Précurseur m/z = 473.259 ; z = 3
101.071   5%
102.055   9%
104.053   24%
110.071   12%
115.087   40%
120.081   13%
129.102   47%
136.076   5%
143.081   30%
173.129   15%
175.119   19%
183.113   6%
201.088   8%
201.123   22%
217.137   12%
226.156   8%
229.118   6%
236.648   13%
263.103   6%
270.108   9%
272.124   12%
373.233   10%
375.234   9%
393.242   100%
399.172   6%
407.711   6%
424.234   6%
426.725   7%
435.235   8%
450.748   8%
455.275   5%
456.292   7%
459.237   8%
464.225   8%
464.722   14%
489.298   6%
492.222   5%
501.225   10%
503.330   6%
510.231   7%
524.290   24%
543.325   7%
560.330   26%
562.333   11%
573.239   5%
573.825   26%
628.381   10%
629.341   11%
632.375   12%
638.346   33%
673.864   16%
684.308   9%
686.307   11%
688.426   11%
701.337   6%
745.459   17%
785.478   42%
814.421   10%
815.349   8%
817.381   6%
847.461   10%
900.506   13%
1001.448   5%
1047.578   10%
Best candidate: AAEVFDPKAWKR [99%]
Modifications: none; Explained intensity: 55%; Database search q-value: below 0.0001; Protein: Non-specific serine/threonine protein kinase (Amuc_1769, B2UMN1); Protein positions: 665-676; Precursor neutral mass: 1416.755 Da; Stretches of unproven order: W10-K11
Explained peaks: 175.119 -> y1, 489.298 -> y3, 560.330 -> y4, 688.426 -> y5, 785.478 -> y6, 393.242 -> y6^2, 900.506 -> y7, 1047.578 -> y8, 524.290 -> y8^2, 573.825 -> y9^2, 638.346 -> y10^2, 673.864 -> y11^2, 143.081 -> b2, 272.124 -> b3, 629.341 -> y10-H2O^2, 115.087 -> a2, 201.088 -> int AE, 201.123 -> int EV-CO, 226.156 -> int PK, 229.118 -> int EV, 263.103 -> int FD, 102.055 -> imm E, 120.081 -> imm F

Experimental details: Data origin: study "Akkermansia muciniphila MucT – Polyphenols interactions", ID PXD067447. Source organism: Akkermansia muciniphila ATCC BAA-835. Sample details: strain: MucT (ATCC BAA-835); material: cells; medium: basal medium; treatment: vehicle control; time: 21 h. Proteins were cut into peptides with trypsin. Fragmentation was carried out by HCD, with Orbitrap Exploris 480 as the instrument.